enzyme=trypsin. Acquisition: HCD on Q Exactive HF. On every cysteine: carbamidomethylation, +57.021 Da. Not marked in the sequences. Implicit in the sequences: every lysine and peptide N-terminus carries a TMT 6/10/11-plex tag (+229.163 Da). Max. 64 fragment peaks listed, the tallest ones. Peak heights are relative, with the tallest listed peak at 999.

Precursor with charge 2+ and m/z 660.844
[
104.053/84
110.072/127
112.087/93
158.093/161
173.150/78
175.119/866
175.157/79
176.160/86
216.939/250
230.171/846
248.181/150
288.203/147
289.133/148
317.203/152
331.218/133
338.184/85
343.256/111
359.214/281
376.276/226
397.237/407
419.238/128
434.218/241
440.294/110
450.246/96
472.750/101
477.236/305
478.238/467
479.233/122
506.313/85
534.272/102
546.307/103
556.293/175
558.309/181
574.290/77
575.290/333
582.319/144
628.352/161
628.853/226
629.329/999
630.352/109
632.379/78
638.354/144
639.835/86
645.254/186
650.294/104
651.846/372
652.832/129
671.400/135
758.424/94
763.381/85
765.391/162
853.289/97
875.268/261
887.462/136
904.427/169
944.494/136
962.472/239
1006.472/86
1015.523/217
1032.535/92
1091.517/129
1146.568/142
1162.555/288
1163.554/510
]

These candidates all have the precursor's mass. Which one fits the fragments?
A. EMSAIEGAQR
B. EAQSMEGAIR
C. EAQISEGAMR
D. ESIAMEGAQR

C
Count the b and y ions that match: 4 for A, 7 for B, 13 for C and 4 for D.

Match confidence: confident
Marked peaks:
- imm. M, 104.053
- imm. R-NH3, 112.087
- y1-NH3, 158.093
- y1, 175.119
- intact tag, 230.171
- y2-NH3, 289.133
- a1, 331.218
- b1, 359.214
- y4, 434.218
- b3, 558.309
- y6, 650.294
- precursor-H2O++, 651.846
- b4, 671.400
- b5, 758.424
- y7, 763.381
- b6, 887.462
- b7, 944.494
- y9, 962.472
- b8, 1015.523
- b9, 1146.568